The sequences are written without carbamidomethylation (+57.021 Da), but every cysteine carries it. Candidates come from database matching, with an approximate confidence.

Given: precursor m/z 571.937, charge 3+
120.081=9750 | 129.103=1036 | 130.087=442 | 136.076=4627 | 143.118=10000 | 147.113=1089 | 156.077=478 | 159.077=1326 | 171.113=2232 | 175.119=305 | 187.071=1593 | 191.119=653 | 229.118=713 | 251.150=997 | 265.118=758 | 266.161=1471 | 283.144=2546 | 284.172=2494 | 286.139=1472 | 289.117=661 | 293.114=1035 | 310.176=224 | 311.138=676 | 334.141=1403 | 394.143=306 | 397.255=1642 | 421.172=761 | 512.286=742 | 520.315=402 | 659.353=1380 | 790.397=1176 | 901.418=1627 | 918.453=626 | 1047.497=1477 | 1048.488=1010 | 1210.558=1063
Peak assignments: y1 (147.113), y2 (284.172), y3 (397.255), y4 (512.286), y5 (659.353), y6 (790.397), y7 (918.453), y8 (1047.497), y9 (1210.558), b2 (171.113), b3 (286.139), y1-H2O (129.103), y1-NH3 (130.087), y2-H2O (266.161), y7-NH3 (901.418), a2 (143.118), internal DA-CO (159.077), internal DA (187.071), internal LD (229.118), internal LH (251.150), internal YE-CO (265.118), internal FY-CO (283.144), internal YE (293.114), internal FY (311.138), internal DAF (334.141), internal MFD (394.143), internal YEQ (421.172), immonium F (120.081), immonium Y (136.076)
Call: GLDAFYEQMFDLHK (confidence 99%)
Calculated monoisotopic mass: 1712.7868 Da
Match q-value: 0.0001

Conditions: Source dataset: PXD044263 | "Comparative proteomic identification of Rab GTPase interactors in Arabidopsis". Source species: Arabidopsis thaliana. Experimental condition: strain: Col-0; material: roots; treatment: naphthyl acetic acid; dose: 5 µM; time: 3 days after treatment (17 days growth); medium: 0.3x Murashige and Skoog, 1% sucrose, liquid; extract: anti-GFP co-immunoprecipitation of crosslinked microsomes. The digesting enzyme was trypsin. The data come from Q Exactive.